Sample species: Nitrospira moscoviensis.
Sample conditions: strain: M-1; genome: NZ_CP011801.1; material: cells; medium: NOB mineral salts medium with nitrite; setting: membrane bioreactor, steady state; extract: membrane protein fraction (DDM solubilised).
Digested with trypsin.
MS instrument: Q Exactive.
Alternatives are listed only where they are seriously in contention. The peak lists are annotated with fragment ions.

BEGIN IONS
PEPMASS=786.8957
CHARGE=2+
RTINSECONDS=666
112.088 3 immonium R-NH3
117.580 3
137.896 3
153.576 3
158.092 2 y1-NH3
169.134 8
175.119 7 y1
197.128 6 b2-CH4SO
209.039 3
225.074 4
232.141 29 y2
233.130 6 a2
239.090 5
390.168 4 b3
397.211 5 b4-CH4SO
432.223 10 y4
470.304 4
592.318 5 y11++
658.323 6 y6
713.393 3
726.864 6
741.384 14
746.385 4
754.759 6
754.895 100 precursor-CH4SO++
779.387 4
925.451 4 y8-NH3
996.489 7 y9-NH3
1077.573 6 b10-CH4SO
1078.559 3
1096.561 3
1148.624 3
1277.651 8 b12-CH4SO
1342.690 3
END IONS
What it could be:
- M[+15.9949]IEAVARQPEAEGR, 0.90
Intensity explained: 72%; Cleavages seen: 5 of 13; Species: Nitrospira moscoviensis